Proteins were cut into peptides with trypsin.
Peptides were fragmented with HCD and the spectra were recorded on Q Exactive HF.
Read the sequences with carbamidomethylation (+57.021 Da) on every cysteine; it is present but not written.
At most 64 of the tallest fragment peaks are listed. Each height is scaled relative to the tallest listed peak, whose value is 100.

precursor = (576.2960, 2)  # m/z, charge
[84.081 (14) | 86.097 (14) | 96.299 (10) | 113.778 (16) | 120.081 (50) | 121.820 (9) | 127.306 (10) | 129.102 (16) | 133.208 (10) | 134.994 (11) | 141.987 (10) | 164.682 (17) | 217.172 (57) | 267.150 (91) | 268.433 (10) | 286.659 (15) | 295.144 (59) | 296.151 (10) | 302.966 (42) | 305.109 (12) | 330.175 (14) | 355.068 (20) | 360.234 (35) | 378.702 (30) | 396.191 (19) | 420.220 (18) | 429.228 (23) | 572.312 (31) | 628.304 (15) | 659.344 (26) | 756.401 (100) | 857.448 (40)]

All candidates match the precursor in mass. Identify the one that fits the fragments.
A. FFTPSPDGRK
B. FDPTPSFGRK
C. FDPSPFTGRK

Option A: FFTPSPDGRK. Matched b and y ions per candidate: 11 for A, 1 for B and 1 for C.

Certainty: 99%
Peaks accounted for:
84.08	imm(K-NH3)
120.08	imm(F)
129.10	y(1)-H2O
267.15	a(2)
286.66	y(5)^2
295.14	b(2)
330.18	y(6)^2
360.23	y(3)
378.70	y(7)^2
396.19	b(3)
420.22	y(8)-H2O^2
429.23	y(8)^2
572.31	y(5)
659.34	y(6)
756.40	y(7)
857.45	y(8)